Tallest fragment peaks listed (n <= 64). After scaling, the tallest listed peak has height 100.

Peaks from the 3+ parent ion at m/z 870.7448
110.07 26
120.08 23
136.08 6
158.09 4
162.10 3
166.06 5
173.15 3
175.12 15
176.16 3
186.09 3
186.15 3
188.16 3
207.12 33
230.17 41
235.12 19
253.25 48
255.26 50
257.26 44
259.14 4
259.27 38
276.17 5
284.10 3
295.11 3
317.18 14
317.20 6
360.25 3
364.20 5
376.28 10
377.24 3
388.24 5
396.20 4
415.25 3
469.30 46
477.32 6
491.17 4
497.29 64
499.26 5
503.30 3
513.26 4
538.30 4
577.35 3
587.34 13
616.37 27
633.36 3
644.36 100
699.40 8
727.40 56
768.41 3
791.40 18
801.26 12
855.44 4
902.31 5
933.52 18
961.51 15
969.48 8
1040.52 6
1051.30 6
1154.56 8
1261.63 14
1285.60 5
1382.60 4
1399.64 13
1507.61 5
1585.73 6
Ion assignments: y1 +R 175.12 | y2 +T 276.17 | y4 +YV 538.30 | y6 +VM 768.41 | y7 +S 855.44 | y8 +N 969.48 | y9 +A 1040.52 | y10 +N 1154.56 | y11 +M 1285.60 | y12 +N 1399.64 | y13 +W 1585.73 | b3 +(+229.16)-D(-18.01)GI 497.29 | b4 +F 644.36 | b5 +M(+15.99) 791.40 | b7++ +PH 513.26 | y1-NH3 158.09 | y2-NH3 259.14 | b5-CH4SO 727.40 | b7-CH4SO 961.51 | b9-CH4SO 1261.63 | a3 469.30 | a4 616.37 | int NA 186.09 | int PH-CO 207.12 | int PH 235.12 | int FM(+15.99) 295.11 | Imm-H 110.07 | Imm-F 120.08 | Imm-Y 136.08 | tag ion 230.17
Assignment: (+229.16)-D(-18.01)GIFM(+15.99)PHWNMNANSVMYVTR
Probability: 0.85
Also possible: nothing close
Mods: a TMT 6/10/11-plex tag on the N-terminus, dehydration on D1 and oxidation on M5; Elemental formula: C113[13C]4H173N30[15N]O31S3; Calculated monoisotopic mass: 2609.2180 Da; Precursor error: -2.1 ppm; Bond coverage: 14 of 19; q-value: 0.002; Source protein: Cupin type-1 domain-containing protein (KIW84_032049, A0A9D4XTC5); Organism: Pisum sativum; Residues the ladder does not order: D1-I3, P6-H7, V15-M16, Y17-V18

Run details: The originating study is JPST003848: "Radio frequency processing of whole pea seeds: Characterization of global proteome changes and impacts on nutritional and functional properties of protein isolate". The material is from Lathyrus oleraceus subsp. oleraceus. Sample details: material: seed protein isolate. The protein sample was treated with trypsin for digestion. MS instrument: Q Exactive.